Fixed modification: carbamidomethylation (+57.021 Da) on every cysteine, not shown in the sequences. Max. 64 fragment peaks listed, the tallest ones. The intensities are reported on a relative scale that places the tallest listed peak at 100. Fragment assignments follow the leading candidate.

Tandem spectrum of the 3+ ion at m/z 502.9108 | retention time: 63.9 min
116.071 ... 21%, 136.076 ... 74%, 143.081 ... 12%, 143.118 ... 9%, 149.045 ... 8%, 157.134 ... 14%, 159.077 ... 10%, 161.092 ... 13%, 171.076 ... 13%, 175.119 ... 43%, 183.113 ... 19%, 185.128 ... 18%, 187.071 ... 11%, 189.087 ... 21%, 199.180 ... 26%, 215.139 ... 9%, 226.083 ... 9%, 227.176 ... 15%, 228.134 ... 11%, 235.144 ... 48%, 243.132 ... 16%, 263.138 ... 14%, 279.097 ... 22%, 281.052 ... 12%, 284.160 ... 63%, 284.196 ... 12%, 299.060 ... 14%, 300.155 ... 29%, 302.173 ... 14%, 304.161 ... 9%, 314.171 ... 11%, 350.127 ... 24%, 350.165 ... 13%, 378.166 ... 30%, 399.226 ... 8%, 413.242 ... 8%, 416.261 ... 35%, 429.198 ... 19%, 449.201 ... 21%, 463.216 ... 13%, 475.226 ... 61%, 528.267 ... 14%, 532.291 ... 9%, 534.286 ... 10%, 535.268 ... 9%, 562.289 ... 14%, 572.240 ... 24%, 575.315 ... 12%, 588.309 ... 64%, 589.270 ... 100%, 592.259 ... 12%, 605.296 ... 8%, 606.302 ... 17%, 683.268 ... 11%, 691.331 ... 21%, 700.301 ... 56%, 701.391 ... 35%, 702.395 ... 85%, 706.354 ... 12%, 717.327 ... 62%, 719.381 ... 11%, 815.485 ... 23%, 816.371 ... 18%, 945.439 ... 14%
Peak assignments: 175.119 is y1 +R, 304.161 is y2 +E, 475.226 is y4 +GN, 589.270 is y5 +N, 717.327 is y6 +Q, 945.439 is y8 +EV, 263.138 is b2 +VY, 378.166 is b3 +D, 449.201 is b4 +A, 562.289 is b5 +L, 691.331 is b6 +E, 572.240 is y5-NH3, 700.301 is y6-NH3, 235.144 is a2, 157.134 is AL-CO internal, 159.077 is DA-CO internal, 185.128 is AL internal, 187.071 is DA internal, 215.139 is LE-CO internal, 228.134 is VQ internal, 243.132 is LE internal, 279.097 is YD internal, 300.155 is DAL internal, 314.171 is ALE internal, 413.242 is ALEV internal, 429.198 is DALE internal, 463.216 is YDAL internal, 136.076 is Y immonium
Proposed peptides:
  VYDALEVQNGNER (confidence 99%)
Modifications: none | Molecular formula: C63H99N19O24 | Precursor mass error: -0.3 ppm | Explained intensity: 52% | Cleavages seen: 10 of 12 | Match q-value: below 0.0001 | Source protein: ATP synthase subunit beta (atpD, P0ABB6) | Location: 26-38 | Protein's organism: Escherichia coli | Measured neutral mass: 1505.711 Da
Another precursor seems to contribute: STIIGDAAVR (2+, m/z 501.78): 189.087 is b2, 302.173 is b3, 416.261 is y4, 588.309 is y6, 701.391 is y7

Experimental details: The study covers Escherichia coli and Bacillus subtilis subsp. subtilis 6051-HGW. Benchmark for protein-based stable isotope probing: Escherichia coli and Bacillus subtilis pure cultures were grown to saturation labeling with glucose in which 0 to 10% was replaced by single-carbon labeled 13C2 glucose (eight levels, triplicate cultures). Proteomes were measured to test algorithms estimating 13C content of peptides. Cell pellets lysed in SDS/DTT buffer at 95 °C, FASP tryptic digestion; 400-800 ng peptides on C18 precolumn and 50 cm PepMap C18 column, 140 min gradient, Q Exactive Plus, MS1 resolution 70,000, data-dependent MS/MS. The sample: strain: K12; material: cells; medium: M9 minimal medium with glucose; treatment: glucose-2-13C labeling; dose: 0% 13C2 glucose (natural abundance). Digestion was done with trypsin. Instrument: Q Exactive Plus, HCD.